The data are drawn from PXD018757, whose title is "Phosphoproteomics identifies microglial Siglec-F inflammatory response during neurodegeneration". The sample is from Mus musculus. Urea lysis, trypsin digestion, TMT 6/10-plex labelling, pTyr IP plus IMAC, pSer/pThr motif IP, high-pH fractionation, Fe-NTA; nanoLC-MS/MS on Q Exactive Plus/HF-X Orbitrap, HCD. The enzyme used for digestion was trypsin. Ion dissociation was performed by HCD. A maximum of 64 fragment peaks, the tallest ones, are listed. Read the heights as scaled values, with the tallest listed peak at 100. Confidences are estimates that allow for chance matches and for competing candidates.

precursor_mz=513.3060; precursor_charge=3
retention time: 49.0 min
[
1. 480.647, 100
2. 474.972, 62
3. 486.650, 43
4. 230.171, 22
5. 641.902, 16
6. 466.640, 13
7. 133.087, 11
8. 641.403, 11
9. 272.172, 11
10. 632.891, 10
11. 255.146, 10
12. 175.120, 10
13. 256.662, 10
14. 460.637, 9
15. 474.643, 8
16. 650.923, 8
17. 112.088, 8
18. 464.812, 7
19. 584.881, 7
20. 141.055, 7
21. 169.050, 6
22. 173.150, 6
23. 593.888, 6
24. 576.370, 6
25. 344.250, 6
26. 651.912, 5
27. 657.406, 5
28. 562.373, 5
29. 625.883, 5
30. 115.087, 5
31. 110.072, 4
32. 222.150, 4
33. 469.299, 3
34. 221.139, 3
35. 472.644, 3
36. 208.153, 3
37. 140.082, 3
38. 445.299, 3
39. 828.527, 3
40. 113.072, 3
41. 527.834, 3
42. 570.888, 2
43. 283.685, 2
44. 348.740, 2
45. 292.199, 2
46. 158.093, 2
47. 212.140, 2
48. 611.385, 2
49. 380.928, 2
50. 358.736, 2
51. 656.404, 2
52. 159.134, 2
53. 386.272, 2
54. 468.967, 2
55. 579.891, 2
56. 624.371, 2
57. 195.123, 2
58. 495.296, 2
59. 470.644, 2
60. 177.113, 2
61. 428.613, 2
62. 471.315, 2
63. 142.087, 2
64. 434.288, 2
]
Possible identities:
1. (+229.16)-RGS(+79.97)VLSK(+229.16)PR (0.99)
Modified residues: a TMT 6/10/11-plex tag on the N-terminus, phosphorylation on S3 and a TMT 6/10/11-plex tag on K7
Formula: C58[13C]8H119N18[15N]2O19P
Mass error: +3.5 ppm
Cleavages seen: 6 of 8
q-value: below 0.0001
Precursor neutral mass: 1536.896 Da
Order not fixed by the main ion series: V4-L5, S6-K7
Assignments:
imm(R-NH3): 112.088
y1-NH3: 158.093
y1: 175.120
b2++: 222.150
cleaved tag: 230.171
y2-NH3: 255.146
b3-H3PO4++: 256.662
y2: 272.172
y4++: 358.736
b1: 386.272
y6++: 464.812
precursor-H3PO4+++: 480.647
y8-H3PO4++: 527.834
b7-H3PO4++: 584.881
b4-H3PO4: 611.385